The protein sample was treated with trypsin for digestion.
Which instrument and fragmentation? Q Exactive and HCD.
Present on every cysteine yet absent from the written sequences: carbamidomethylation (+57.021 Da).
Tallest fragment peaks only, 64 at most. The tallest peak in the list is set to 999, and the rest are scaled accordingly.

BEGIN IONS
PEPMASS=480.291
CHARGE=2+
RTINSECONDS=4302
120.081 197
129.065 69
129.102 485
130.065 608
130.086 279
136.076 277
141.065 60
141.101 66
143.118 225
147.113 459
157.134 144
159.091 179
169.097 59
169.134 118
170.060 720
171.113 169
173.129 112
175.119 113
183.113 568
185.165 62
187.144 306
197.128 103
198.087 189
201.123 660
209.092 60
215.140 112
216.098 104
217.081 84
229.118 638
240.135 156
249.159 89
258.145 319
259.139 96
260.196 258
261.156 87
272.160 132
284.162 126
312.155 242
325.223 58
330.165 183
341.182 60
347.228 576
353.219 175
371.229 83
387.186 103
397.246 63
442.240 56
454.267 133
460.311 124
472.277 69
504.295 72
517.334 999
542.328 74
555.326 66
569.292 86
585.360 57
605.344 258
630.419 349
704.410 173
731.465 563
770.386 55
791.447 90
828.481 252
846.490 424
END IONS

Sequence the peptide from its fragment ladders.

The precursor's neutral mass is 958.567 Da, given m/z 480.291 and charge 2+.

Series: y; read from: C-terminus; start: water plus a proton (19.018):
y1 147.113: +128.095 = K
y2 260.196: +113.083 = L/I
y3 347.228: +87.032 = S
y4 460.311: +113.083 = L/I
y5 517.334: +57.023 = G
y6 630.419: +113.085 = L/I
y7 731.465: +101.046 = T
y8 846.490: +115.025 = D
Gap from the last y ion to MH+: 113.08 = L/I

In the b series, reading runs from the N-terminus and begins at a proton (1.007):
b2 229.118: +228.111 = a mass that would fit D + L/I, or E + V, or M + P
b3 330.165: +101.047 = T

This spectrum was matched to LDTLGLSLK, which has a computed mass of 958.570 Da. The mass differences alone cannot distinguish L from I.

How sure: 0.99
What each peak is: 129.102 -> y1-H2O, 130.086 -> y1-NH3, 143.118 -> int(LG-CO), 147.113 -> y1, 171.113 -> int(LG), 187.144 -> int(TL-CO), 197.128 -> int(TL-H2O), 201.123 -> a2, 215.140 -> int(TL), 217.081 -> int(DT), 229.118 -> b2, 240.135 -> int(GLS-H2O), 258.145 -> int(GLS), 260.196 -> y2, 272.160 -> int(TLG), 312.155 -> b3-H2O, 330.165 -> b3, 347.228 -> y3, 371.229 -> int(LGLS), 387.186 -> int(DTLG), 460.311 -> y4, 517.334 -> y5, 630.419 -> y6, 731.465 -> y7, 828.481 -> y8-H2O, 846.490 -> y8